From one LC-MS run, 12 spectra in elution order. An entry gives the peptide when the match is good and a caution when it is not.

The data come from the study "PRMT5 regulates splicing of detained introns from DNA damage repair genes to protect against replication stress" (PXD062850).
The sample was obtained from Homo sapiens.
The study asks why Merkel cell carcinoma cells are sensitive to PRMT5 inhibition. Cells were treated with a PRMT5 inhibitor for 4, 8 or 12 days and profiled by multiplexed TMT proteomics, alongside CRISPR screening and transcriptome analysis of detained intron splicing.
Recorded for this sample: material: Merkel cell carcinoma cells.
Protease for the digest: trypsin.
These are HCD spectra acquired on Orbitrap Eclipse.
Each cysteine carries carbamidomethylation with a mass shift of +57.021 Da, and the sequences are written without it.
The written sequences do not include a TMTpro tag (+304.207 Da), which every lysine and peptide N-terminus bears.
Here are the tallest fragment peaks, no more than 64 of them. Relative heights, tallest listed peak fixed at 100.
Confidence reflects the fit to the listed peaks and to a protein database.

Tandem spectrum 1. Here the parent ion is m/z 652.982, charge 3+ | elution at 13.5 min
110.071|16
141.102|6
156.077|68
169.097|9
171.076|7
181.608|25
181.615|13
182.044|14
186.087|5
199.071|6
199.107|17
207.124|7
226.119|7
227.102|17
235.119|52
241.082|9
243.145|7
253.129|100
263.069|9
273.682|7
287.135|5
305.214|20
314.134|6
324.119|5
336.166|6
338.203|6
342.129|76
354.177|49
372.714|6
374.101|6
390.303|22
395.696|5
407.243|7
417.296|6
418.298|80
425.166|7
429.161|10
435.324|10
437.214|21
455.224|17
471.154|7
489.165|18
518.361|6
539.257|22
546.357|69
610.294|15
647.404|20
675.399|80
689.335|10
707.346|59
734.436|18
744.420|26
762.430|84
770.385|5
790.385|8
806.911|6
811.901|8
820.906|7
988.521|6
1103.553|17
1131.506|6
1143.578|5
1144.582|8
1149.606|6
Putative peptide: LQESPEDM[Oxidation]PAGQTPH
Posterior probability: 0.99
Order not fixed by the main ion series: P5-E6, G11-Q12
Peaks accounted for: 156.077 y1, 253.129 y2, 354.177 y3, 539.257 y5, 610.294 y6, 707.346 y7, 418.298 b1, 546.357 b2, 675.399 b3, 762.430 b4, 988.521 b6, 1103.553 b7, 235.119 y2-H2O, 336.166 y3-H2O, 689.335 y7-H2O, 790.385 y8-CH4SO, 1131.506 y11-CH4SO, 744.420 b4-H2O, 390.303 a1, 518.361 a2, 647.404 a3, 734.436 a4, 141.102 internal PA-CO, 169.097 internal PA, 186.087 internal GQ, 199.107 internal TP, 226.119 internal PAG, 227.102 internal PE, 263.069 internal DM[Oxidation], 287.135 internal GQT, 314.134 internal ESP, 324.119 internal PED-H2O, 342.129 internal PED, 429.161 internal SPED, 455.224 internal PAGQT, 489.165 internal PEDM[Oxidation], 110.071 imm H, 305.214 tag ion

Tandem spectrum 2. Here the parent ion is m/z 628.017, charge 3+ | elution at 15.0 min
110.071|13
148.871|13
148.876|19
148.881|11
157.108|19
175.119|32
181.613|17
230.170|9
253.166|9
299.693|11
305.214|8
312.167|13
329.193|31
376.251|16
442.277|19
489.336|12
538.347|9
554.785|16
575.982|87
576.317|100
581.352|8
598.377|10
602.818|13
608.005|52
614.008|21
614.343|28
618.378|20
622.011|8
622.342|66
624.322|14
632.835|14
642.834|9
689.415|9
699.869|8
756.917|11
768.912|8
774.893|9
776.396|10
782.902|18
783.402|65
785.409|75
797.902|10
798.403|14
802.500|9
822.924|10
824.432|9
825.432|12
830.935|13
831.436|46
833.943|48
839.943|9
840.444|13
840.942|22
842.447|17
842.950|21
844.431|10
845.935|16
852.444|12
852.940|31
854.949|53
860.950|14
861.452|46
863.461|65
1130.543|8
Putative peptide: AIEALHGHELRPGR + a sodium ion in place of a proton (+21.982 Da) (site open)
Posterior probability: 0.90
Peaks accounted for: 175.119 y1, 329.193 y3, 598.377 y5, 299.693 y5++, 632.835 y11++, 376.251 b1, 489.336 b2, 618.378 b3, 689.415 b4, 802.500 b5, 642.834 b9++, 157.108 y1-H2O, 312.167 y3-NH3, 581.352 y5-NH3, 624.322 y11-NH3++, 768.912 b11-NH3++, 622.011 precursor-H2O+++, 622.342 precursor-NH3+++, 110.071 imm H, 305.214 tag ion

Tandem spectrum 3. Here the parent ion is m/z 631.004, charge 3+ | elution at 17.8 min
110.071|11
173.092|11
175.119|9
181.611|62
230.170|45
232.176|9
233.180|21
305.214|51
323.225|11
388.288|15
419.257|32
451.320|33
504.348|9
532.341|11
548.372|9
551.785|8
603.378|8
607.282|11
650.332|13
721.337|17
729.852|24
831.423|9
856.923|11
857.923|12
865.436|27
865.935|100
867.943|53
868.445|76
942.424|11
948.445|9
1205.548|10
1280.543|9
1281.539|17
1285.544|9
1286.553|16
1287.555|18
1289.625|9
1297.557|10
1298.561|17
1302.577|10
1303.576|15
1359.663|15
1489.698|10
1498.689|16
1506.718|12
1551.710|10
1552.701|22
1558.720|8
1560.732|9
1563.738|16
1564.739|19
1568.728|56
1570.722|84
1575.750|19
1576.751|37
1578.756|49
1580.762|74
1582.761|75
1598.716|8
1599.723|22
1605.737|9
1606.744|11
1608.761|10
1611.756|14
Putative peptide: not identified

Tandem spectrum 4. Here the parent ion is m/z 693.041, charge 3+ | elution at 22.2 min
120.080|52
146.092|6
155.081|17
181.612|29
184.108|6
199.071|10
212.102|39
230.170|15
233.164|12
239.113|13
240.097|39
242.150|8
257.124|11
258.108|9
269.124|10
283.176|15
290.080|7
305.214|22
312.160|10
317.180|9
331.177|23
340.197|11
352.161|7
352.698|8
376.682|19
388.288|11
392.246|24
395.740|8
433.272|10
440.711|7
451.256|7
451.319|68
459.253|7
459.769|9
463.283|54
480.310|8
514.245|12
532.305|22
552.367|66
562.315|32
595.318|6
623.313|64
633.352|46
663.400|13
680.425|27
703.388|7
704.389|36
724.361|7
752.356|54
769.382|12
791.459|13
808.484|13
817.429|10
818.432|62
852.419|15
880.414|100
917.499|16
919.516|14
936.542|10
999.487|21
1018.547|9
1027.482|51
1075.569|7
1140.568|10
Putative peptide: SACEQFIQQQTK via the M+1 peak
Posterior probability: 0.99
Order not fixed by the main ion series: none
Peaks accounted for: 451.319 y1, 552.367 y2, 680.425 y3, 808.484 y4, 936.542 y5, 392.246 b1, 463.283 b2, 623.313 b3, 752.356 b4, 880.414 b5, 1027.482 b6, 1140.568 b7, 663.400 y3-NH3, 791.459 y4-NH3, 395.740 y4-H2O++, 919.516 y5-NH3, 459.769 y5-H2O++, 595.318 a3, 724.361 a4, 852.419 a5, 999.487 a6, 240.097 internal EQ-H2O, 242.150 internal IQ, 257.124 internal QQ, 258.108 internal EQ, 290.080 internal CE, 120.080 imm F, 305.214 tag ion

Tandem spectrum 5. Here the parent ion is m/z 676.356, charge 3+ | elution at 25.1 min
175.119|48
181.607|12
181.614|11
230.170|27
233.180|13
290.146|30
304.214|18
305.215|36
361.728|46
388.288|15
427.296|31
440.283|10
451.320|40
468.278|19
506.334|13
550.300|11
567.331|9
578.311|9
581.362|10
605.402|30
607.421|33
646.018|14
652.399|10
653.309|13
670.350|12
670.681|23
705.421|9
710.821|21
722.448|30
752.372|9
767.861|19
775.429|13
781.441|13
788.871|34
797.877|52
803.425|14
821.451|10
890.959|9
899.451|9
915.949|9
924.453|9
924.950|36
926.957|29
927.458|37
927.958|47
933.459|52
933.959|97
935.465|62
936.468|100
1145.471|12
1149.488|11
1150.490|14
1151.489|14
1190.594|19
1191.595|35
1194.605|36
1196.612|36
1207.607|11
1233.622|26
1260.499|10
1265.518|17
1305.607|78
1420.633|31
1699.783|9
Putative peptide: YLAEVACGDDRK with a sodium ion in place of a proton (+21.982 Da) (unlocalised)
Posterior probability: 0.90
Peaks accounted for: 451.320 y1, 607.421 y2, 304.214 y2++, 722.448 y3, 361.728 y3++, 468.278 b1, 581.362 b2, 652.399 b3, 781.441 b4, 1305.607 b9, 1420.633 b10, 788.871 b11++, 705.421 y3-NH3, 899.451 y5-NH3, 440.283 a1, 670.350 precursor-H2O+++, 670.681 precursor-NH3+++, 305.215 tag ion

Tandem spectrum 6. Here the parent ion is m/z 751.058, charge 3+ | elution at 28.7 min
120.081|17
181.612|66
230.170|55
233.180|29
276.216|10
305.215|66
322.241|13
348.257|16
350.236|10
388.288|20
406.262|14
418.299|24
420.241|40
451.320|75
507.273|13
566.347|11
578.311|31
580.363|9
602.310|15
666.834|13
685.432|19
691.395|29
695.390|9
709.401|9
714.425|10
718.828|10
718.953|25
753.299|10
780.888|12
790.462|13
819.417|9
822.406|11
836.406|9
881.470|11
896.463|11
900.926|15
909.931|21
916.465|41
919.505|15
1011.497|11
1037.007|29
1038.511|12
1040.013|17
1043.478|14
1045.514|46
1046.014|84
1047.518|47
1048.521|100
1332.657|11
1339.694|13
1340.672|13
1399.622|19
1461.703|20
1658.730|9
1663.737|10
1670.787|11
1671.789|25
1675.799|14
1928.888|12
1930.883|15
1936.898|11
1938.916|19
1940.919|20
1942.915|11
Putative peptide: DSALVEESNGTLEEK plus a sodium ion in place of a proton (+21.982 Da), site not determined
Posterior probability: 0.90
Peaks accounted for: 451.320 y1, 580.363 y2, 602.310 y8++, 1332.657 y9, 666.834 y9++, 1461.703 y10, 780.888 y11++, 916.465 y14++, 420.241 b1, 507.273 b2, 578.311 b3, 691.395 b4, 790.462 b5, 919.505 b6, 1671.789 b13, 305.215 tag ion

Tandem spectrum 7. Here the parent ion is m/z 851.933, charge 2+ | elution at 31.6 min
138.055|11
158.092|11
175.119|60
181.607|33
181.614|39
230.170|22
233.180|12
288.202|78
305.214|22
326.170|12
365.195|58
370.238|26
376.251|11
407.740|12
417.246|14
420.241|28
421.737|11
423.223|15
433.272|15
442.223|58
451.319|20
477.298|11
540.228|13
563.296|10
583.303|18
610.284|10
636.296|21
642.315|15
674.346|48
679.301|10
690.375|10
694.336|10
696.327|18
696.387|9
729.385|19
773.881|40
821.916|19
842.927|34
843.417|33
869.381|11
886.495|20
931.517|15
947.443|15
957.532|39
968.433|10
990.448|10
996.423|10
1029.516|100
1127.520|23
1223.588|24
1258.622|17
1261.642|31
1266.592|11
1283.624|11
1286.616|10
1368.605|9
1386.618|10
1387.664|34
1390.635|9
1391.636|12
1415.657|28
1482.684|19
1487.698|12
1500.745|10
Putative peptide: none found

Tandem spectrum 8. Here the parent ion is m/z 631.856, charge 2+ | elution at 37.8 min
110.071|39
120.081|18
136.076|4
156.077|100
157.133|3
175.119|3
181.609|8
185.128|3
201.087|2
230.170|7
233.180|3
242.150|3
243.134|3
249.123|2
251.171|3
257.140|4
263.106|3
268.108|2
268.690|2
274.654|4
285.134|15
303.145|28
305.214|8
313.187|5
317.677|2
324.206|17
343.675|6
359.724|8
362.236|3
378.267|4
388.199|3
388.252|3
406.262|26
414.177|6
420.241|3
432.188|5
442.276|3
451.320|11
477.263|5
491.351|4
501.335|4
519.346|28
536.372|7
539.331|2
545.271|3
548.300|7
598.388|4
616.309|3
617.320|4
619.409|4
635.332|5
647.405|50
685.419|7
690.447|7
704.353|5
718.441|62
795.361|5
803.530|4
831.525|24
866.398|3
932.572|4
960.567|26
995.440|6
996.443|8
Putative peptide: TLQALEFH
Posterior probability: 0.99
Order not fixed by the main ion series: none
Peaks accounted for: 156.077 y1, 303.145 y2, 432.188 y3, 545.271 y4, 616.309 y5, 406.262 b1, 519.346 b2, 647.405 b3, 718.441 b4, 831.525 b5, 960.567 b6, 285.134 y2-H2O, 414.177 y3-H2O, 501.335 b2-H2O, 378.267 a1, 491.351 a2, 619.409 a3, 690.447 a4, 803.530 a5, 932.572 a6, 157.133 internal AL-CO, 185.128 internal AL, 242.150 internal LQ, 243.134 internal LE, 313.187 internal LQA, 110.071 imm H, 120.081 imm F, 305.214 tag ion

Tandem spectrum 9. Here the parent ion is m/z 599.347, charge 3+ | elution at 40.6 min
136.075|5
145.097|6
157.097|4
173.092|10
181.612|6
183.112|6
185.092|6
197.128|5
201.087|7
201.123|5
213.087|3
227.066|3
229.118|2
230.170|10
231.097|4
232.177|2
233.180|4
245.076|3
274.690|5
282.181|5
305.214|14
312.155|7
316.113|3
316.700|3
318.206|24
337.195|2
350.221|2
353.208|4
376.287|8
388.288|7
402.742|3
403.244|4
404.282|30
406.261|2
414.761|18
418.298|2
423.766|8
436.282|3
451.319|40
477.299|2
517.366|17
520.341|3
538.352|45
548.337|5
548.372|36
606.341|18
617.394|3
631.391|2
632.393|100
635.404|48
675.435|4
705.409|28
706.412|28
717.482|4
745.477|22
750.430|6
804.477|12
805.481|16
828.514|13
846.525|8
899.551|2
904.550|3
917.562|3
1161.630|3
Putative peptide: VLDITAEDPSK
Posterior probability: 0.99
Order not fixed by the main ion series: none
Peaks accounted for: 451.319 y1, 538.352 y2, 635.404 y3, 318.206 y3++, 750.430 y4, 404.282 b1, 517.366 b2, 632.393 b3, 745.477 b4, 846.525 b5, 917.562 b6, 1161.630 b8, 520.341 y2-H2O, 617.394 y3-H2O, 828.514 b5-H2O, 899.551 b6-H2O, 376.287 a1, 717.482 a4, 145.097 internal TA-CO, 157.097 internal PS-CO, 173.092 internal TA, 185.092 internal PS, 201.087 internal AE, 201.123 internal LD-CO, 213.087 internal DP, 227.066 internal ED-H2O, 229.118 internal LD, 245.076 internal ED, 316.113 internal AED, 305.214 tag ion

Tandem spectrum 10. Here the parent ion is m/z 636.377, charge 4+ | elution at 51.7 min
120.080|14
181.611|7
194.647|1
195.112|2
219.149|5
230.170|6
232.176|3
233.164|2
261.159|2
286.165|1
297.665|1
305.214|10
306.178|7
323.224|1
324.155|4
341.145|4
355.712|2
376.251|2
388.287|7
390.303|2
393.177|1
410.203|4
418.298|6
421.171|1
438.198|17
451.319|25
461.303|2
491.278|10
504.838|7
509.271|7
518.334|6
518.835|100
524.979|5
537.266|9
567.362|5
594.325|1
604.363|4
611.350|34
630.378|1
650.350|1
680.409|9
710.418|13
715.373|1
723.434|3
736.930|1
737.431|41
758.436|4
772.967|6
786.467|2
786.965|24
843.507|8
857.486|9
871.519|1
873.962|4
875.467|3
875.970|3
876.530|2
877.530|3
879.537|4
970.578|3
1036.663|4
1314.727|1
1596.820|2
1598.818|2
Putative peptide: ADIKPPENVLFVCK
Posterior probability: 0.99
Order not fixed by the main ion series: P6-E7
Peaks accounted for: 451.319 y1, 611.350 y2, 306.178 y2++, 710.418 y3, 355.712 y3++, 857.486 y4, 970.578 y5, 376.251 b1, 491.278 b2, 604.363 b3, 1036.663 b4, 518.835 b4++, 567.362 b5++, 680.409 b7++, 737.431 b8++, 786.965 b9++, 843.507 b10++, 594.325 y2-NH3, 297.665 y2-NH3++, 195.112 internal PP, 233.164 internal LF-CO, 261.159 internal LF, 324.155 internal PPE, 341.145 internal PEN, 438.198 internal PPEN, 537.266 internal PPENV, 650.350 internal PPENVL, 120.080 imm F, 305.214 tag ion

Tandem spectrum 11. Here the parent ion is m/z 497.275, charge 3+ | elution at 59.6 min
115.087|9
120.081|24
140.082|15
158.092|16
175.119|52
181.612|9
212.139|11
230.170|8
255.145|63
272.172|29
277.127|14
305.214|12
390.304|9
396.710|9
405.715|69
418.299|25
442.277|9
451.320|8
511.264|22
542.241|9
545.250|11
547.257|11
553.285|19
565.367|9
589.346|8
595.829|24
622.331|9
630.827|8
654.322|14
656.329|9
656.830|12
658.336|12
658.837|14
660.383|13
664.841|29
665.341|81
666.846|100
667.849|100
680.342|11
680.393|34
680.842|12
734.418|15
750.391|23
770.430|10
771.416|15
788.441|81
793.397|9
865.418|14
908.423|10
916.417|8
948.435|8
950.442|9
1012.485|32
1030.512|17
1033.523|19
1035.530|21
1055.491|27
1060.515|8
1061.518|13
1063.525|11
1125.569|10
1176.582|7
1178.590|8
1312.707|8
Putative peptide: LFDQAFGLPR with a sodium ion in place of a proton (+21.982 Da); the site is not settled
Posterior probability: 0.90
Peaks accounted for: 175.119 y1, 272.172 y2, 442.277 y4, 589.346 y5, 660.383 y6, 788.441 y7, 418.299 b1, 565.367 b2, 158.092 y1-NH3, 255.145 y2-NH3, 771.416 y7-NH3, 908.423 y8-NH3, 1055.491 y9-NH3, 390.304 a1, 120.081 imm F, 305.214 tag ion

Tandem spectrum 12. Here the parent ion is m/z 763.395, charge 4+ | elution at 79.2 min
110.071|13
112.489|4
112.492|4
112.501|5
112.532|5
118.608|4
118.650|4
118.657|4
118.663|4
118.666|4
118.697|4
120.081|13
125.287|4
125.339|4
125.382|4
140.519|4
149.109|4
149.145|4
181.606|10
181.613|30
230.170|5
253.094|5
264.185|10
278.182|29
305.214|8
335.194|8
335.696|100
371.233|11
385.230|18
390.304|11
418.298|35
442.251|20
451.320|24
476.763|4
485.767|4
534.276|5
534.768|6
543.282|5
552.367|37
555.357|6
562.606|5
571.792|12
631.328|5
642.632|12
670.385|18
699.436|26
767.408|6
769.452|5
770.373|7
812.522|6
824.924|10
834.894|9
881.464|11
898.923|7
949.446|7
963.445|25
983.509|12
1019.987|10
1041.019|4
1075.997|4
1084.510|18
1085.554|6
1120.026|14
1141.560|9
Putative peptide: LHDVNSDGFLDEQELEALFTK with a sodium ion in place of a proton (+21.982 Da) (unlocalised)
Posterior probability: 0.90
Peaks accounted for: 451.320 y1, 552.367 y2, 699.436 y3, 812.522 y4, 824.924 y11++, 881.464 y12++, 983.509 y14++, 1041.019 y15++, 1141.560 y17++, 418.298 b1, 555.357 b2, 278.182 b2++, 670.385 b3, 335.696 b3++, 769.452 b4, 385.230 b4++, 442.251 b5++, 485.767 b6++, 1085.554 b7, 543.282 b7++, 571.792 b8++, 770.373 b11++, 834.894 b12++, 898.923 b13++, 963.445 b14++, 1019.987 b15++, 1084.510 b16++, 1120.026 b17++, 476.763 b6-H2O++, 534.276 b7-H2O++, 534.768 b7-NH3++, 1075.997 b16-NH3++, 390.304 a1, 253.094 internal HD, 110.071 imm H, 120.081 imm F, 305.214 tag ion